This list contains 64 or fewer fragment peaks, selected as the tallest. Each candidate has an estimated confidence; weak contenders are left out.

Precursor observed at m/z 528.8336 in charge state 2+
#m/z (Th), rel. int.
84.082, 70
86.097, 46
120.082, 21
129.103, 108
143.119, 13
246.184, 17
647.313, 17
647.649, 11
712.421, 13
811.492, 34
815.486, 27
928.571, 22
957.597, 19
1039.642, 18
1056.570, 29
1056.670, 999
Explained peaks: 84.082 (imm(K-NH3)) | 86.097 (imm(L/I)) | 246.184 (y2) | 712.421 (b6) | 811.492 (b7) | 815.486 (y7) | 928.571 (y8) | 1056.670 (precursor)
Proposed peptide: KLWNGLVKV
Match probability: 0.85
PTMs: none
Molecular formula: C51H85N13O11
Calculated mass: 1055.6492 Da
Precursor error: +3.3 ppm
Bonds covered: 4 of 8
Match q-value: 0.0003
Source protein: N-acetylgalactosaminyltransferase 7 (GALNT7, Q86SF2)
Taxon: Homo sapiens
Neutral mass: 1055.653 Da

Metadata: The sample comes from Homo sapiens. Experimental condition: run type: fraction series; strain: SK-N-MC expressing HLA-A*02:01; material: cells; health: Ewing sarcoma; treatment: untreated; extract: HLA class I peptides (bb7.2 immunoprecipitation); fraction: 5. Data were acquired on peptides that had not been treated with a protease. Which instrument? Orbitrap Fusion.